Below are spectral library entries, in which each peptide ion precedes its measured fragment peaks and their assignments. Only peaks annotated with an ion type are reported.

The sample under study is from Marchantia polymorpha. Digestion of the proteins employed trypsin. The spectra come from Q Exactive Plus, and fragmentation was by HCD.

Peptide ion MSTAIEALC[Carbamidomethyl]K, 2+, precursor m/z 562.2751
104.053(999) immonium M, 129.102(344) y1-H2O+, 130.086(237) y1-NH3+, 147.113(684) y1+, 191.084(641) a2+
201.069(197) b2-H2O+, 219.080(373) b2+, 302.117(460) b3-H2O+, 307.144(634) y2+, 314.169(162) internal AIE
373.155(194) b4-H2O+, 385.208(128) internal AIEA, 420.227(297) y3+, 444.237(337) y8-H2O++, 491.265(497) y4+
620.307(851) y5+, 733.393(817) y6+, 804.430(580) y7+, 905.477(500) y8+, 992.508(597) y9+
Confidence in the match: 0.90

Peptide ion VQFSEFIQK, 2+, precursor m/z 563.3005
101.071(53) immonium Q, 102.055(15) immonium E, 120.081(108) immonium F, 129.102(121) y1-H2O+, 130.086(67) y1-NH3+
147.113(127) y1+, 199.070(30) internal SE-H2O, 200.139(68) a2+, 211.107(379) b2-NH3+, 217.082(50) internal SE
228.134(779) b2+, 233.165(28) internal FI-CO, 235.107(31) internal FS, 242.149(35) internal IQ, 248.139(46) internal QF-CO
257.160(119) y2-H2O+, 258.144(184) y2-NH3+, 259.107(17) internal EF-H2O, 261.159(23) internal FI, 275.170(256) y2+
276.133(29) internal QF, 277.118(37) internal EF, 346.140(79) internal FSE-H2O, 364.150(207) internal FSE, 375.201(44) b3+
388.254(148) y3+, 389.216(36) internal FIQ, 477.234(68) internal SEFI, 504.760(264) y8-H2O++, 511.220(134) internal FSEF
535.323(197) y4+, 646.350(22) y5-H2O+, 664.369(77) y5+, 751.396(339) y6+, 881.434(43) y7-NH3+
898.465(999) y7+, 1008.507(26) y8-H2O+, 1009.497(191) y8-NH3+, 1026.518(44) y8+
Confidence in the match: 0.99

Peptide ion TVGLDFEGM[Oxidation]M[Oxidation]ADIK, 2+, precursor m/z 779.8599
102.055(25) immonium E, 120.081(49) immonium F, 129.102(100) y1-H2O+, 130.086(61) y1-NH3+, 143.117(141) internal GL-CO
147.112(203) y1+, 171.112(88) internal GL, 173.128(999) a2+, 183.113(24) b2-H2O+, 201.123(453) b2+
235.107(49) internal DF-CO, 240.134(31) b3-H2O+, 258.144(476) b3+, 260.196(152) y2+, 263.102(34) internal DF
277.118(28) internal FE, 286.139(142) internal GLD, 343.233(108) a4+, 353.218(31) b4-H2O+, 371.227(34) b4+
375.226(39) y3+, 392.142(23) internal DFE, 446.261(44) y4+, 468.244(44) b5-H2O+, 486.254(39) b5+
537.235(36) y9++, 593.297(29) y5+, 633.320(27) b6+, 670.788(21) y12-H2O++, 733.351(142) y7-CH4SO+
797.352(290) y7+, 862.394(128) y8-CH4SO+, 908.384(29) y8-H2O+, 926.394(183) y8+, 1009.465(118) y9-CH4SO+
1073.465(191) y9+, 1124.491(221) y10-CH4SO+, 1188.486(277) y10+, 1294.600(251) y12-CH4SO+, 1358.597(230) y12+
Confidence in the match: 0.99

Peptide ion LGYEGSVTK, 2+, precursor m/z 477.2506
102.055(21) immonium E, 129.102(63) y1-H2O+, 130.086(47) y1-NH3+, 136.075(999) immonium Y, 143.118(135) a2+
147.113(108) y1+, 171.112(270) b2+, 193.096(75) internal GY-CO, 221.091(35) internal GY, 230.149(37) y2-H2O+
248.159(193) y2+, 265.117(70) internal YE-CO, 293.111(83) internal YE, 334.177(35) b3+, 345.176(32) internal GSVT
347.226(66) y3+, 350.134(35) internal GYE, 392.193(82) y7++, 434.259(54) y4+, 463.222(25) b4+
473.266(23) y5-H2O+, 491.281(440) y5+, 602.312(87) y6-H2O+, 620.324(356) y6+, 783.387(363) y7+
822.396(38) y8-H2O+, 840.407(831) y8+
Confidence in the match: 0.99

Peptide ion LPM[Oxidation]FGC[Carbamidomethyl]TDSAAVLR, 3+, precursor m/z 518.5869
115.087(43) internal AA-CO, 120.081(45) immonium F, 131.081(96) internal SA-CO, 133.043(80) immonium C(cam), 143.082(36) internal AA
143.118(49) internal AV-CO, 158.092(42) y1-NH3+, 159.076(73) internal SA, 171.112(42) internal AV, 175.071(19) internal DS-CO
175.119(255) y1+, 183.149(31) a2+, 185.056(24) internal DS-H2O, 185.165(18) internal VL-CO, 189.087(20) internal TD-CO
199.071(35) internal TD-H2O, 203.066(40) internal DS, 211.144(36) b2+, 213.160(21) internal VL, 217.082(93) internal TD
218.059(21) internal GC[Carbamidomethyl], 229.657(24) y4++, 230.113(35) internal SAA, 245.095(95) internal PM[Oxidation], 271.176(102) y2-NH3+
286.103(59) internal TDS-H2O, 288.202(244) y2+, 295.111(18) internal M[Oxidation]F, 304.113(19) internal TDS, 358.176(39) b3+
370.245(25) y3-NH3+, 387.271(402) y3+, 392.164(64) internal PM[Oxidation]F, 449.186(72) internal PM[Oxidation]FG, 458.308(999) y4+
477.252(24) a4+, 498.271(31) b5-CH4SO+, 505.248(76) b4+, 529.345(385) y5+, 534.273(31) a5+
562.269(219) b5+, 598.372(21) y6-H2O+, 609.216(33) internal PM[Oxidation]FGC[Carbamidomethyl], 616.377(572) y6+, 658.299(20) b6-CH4SO+
713.393(67) y7-H2O+, 722.299(161) b6+, 731.403(178) y7+, 805.337(45) b7-H2O+, 814.448(30) y8-H2O+
823.349(41) b7+, 832.450(40) y8+, 874.377(41) b8-CH4SO+, 938.373(75) b8+, 1007.391(85) b9-H2O+
Confidence in the match: 0.98